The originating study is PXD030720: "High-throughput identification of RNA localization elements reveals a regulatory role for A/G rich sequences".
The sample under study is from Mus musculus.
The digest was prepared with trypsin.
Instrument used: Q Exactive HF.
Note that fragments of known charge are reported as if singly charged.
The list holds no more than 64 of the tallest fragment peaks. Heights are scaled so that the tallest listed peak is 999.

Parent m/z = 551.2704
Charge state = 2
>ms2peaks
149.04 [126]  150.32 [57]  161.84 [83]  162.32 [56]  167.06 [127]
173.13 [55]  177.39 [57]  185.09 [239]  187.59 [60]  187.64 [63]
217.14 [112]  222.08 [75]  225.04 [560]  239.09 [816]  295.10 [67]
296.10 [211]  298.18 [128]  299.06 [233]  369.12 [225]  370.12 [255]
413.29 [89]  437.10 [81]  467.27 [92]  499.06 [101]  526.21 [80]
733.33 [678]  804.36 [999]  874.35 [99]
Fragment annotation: 733.33 is y6, 804.36 is y7 +A, 185.09 is b2 +(ac)-AA, 298.18 is b3 +L
Top candidate: (ac)-AALAGDEAWR (prob. 90%)
Molecular formula: C48H72N14O16; Calculated monoisotopic mass: 1100.5251 Da; Precursor error: +1.1 ppm; Matched intensity: 35%; Cleavages seen: 3 of 9; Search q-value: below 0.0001; Protein match: LIM domain kinase 2 (Limk2, O54785); Stretches of unproven order: A1-A2, G5-R10